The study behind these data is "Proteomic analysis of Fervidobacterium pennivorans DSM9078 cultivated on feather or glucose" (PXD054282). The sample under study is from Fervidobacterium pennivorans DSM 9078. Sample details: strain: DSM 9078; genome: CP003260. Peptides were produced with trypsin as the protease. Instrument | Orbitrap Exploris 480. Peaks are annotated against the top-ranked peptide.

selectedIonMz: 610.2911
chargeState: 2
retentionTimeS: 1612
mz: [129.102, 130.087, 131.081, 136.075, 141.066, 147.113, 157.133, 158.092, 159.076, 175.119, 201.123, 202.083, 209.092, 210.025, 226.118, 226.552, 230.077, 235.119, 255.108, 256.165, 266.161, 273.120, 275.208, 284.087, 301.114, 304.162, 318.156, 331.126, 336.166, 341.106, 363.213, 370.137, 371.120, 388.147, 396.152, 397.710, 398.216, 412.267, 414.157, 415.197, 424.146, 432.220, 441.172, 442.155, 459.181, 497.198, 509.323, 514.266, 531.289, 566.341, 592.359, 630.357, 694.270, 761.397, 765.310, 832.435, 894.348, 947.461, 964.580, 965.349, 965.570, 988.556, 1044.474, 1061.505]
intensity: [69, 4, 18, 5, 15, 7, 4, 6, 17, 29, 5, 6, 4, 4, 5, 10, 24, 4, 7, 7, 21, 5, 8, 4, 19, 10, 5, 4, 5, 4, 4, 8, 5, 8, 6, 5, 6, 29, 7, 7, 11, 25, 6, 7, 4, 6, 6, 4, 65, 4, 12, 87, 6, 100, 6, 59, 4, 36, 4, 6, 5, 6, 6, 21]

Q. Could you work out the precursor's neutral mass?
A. 1218.568 Da, from (m/z − 1.00728) × 2.

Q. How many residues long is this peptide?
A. It has 11 residues.

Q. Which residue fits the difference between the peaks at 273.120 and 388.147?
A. The gap is 115.027, which matches aspartate (D), residue mass 115.027.

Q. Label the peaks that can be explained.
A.
175.119,y1
304.162,y2
432.220,y3
531.289,y4
630.357,y5
761.397,y6
832.435,y7
947.461,y8
1061.505,y9
159.076,b2
273.120,b3
388.147,b4
459.181,b5
158.092,y1-NH3
415.197,y3-NH3
514.266,y4-NH3
1044.474,y9-NH3
141.066,b2-H2O
255.108,b3-H2O
370.137,b4-H2O
371.120,b4-NH3
441.172,b5-H2O
442.155,b5-NH3
131.081,a2
202.083,internal ND-CO
230.077,internal ND
301.114,internal NDA
331.126,internal TND

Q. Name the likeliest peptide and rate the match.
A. GTNDAMVVQER [0.99]